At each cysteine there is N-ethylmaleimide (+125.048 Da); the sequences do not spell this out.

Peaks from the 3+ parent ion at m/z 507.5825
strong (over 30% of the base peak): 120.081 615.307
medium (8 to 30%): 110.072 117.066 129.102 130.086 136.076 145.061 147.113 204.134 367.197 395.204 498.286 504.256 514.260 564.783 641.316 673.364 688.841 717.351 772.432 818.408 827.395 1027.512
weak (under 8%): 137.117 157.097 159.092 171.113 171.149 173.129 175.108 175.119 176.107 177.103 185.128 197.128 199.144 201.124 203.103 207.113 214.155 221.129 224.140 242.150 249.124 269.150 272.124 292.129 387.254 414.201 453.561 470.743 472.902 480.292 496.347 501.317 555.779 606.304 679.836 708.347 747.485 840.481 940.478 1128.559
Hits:
1. SGFTTSIWHHYGK | 99%
Mods: none; Elemental formula: C71H97N19O19; Bonds covered: 12 of 12; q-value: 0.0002; Protein's organism: Drosophila melanogaster; Precursor neutral mass: 1519.726 Da; Residues whose order the peaks leave open: none
Fragment annotation:
- 120.08: imm F
- 615.31: y10++
- 564.78: y9++
- 129.10: y1-H2O
- 827.40: y6
- 145.06: b2
- 117.07: a2
- 514.26: y8++
- 688.84: y11++
- 504.26: y4
- 641.32: y5
- 147.11: y1
- 136.08: imm Y
- 717.35: y12++
- 110.07: imm H
- 367.20: y3
- 130.09: y1-NH3
- 204.13: y2
- 1027.51: y8
- 606.30: y10-H2O++
- 555.78: y9-H2O++
- 221.13: internal FT-CO
- 249.12: internal FT
- 679.84: y11-H2O++
- 292.13: b3
- 175.11: internal TT-CO
- 159.09: imm W
- 203.10: internal TT
- 1128.56: y9
- 173.13: internal SI-CO
- 414.20: y6++
- 708.35: y12-H2O++
- 470.74: y7++
- 940.48: y7
- 201.12: internal SI

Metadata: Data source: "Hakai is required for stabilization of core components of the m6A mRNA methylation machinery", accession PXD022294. organism=Drosophila melanogaster. Sample conditions: strain: S2R+; material: cells; silac mix: Hakai knockdown (heavy) vs lacZ control knockdown (light), forward. Proteins were subjected to digestion with trypsin. Recorded with HCD fragmentation (instrument: Q Exactive Plus).